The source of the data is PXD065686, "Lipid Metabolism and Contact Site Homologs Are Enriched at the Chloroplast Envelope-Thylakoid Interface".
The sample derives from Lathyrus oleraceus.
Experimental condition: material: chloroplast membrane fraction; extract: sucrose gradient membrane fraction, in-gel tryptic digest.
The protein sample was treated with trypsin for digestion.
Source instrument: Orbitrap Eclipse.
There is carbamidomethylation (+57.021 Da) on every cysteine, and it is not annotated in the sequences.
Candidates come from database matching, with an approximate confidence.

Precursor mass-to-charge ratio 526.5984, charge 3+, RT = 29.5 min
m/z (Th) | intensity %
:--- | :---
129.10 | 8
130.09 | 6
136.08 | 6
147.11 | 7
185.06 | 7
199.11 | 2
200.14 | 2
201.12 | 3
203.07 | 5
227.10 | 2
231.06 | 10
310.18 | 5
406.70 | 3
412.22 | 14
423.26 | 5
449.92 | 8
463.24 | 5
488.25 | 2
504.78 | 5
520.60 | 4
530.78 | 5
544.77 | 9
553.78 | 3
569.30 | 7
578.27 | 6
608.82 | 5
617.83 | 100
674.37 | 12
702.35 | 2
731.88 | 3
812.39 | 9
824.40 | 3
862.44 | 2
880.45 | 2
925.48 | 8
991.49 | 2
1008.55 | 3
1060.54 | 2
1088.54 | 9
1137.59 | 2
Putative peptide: DDLPEKDRADLYK, probability 99%
Mods: none | Formula: C68H108N18O25 | Monoisotopic mass: 1576.7733 Da | Error: +0.0 ppm | Share of listed intensity explained: 76% | Bonds covered: 9 of 12 | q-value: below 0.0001
Ions assigned: y1 +K (147.11); y2 +Y (310.18); y3 +L (423.26); y7 (880.45); y8 +K (1008.55); y8^2+ (504.78); y9 +E (1137.59); y9^2+ (569.30); y10^2+ +P (617.83); y10^3+ (412.22); y11^2+ +L (674.37); y11^3+ (449.92); y12^2+ +D (731.88); y12^3+ (488.25); b2 +DD (231.06); b10^2+ (578.27); y1-H2O (129.10); y1-NH3 (130.09); y7-H2O (862.44); y10-H2O^2+ (608.82); a2 (203.07); precursor-H2O^3+ (520.60); int PE-CO (199.11); int PE (227.10); imm Y (136.08)